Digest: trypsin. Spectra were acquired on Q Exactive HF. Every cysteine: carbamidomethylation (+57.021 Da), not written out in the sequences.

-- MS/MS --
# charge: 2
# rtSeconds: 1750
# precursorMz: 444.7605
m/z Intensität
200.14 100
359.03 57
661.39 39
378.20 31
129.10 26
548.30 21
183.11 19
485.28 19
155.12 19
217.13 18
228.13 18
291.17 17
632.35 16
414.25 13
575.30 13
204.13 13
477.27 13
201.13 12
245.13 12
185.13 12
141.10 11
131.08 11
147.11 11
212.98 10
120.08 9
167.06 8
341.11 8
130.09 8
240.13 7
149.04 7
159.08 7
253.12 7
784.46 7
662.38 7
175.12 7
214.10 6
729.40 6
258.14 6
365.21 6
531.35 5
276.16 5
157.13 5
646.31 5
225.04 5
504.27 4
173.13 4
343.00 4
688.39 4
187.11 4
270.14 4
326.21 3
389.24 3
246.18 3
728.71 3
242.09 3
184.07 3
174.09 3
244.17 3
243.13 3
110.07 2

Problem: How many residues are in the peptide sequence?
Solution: 9 residues long.

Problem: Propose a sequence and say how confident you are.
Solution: NIIAVSSGK
P(correct): 0.99

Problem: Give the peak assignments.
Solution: 129.10 [y1-H2O+] | 130.09 [y1-NH3+] | 147.11 [y1+] | 187.11 [y2-NH3+] | 200.14 [a2+] | 204.13 [y2+] | 228.13 [b2+] | 240.13 [int(AVS-H2O)] | 258.14 [int(AVS)] | 291.17 [y3+] | 378.20 [y4+] | 477.27 [y5+] | 548.30 [y6+] | 661.39 [y7+]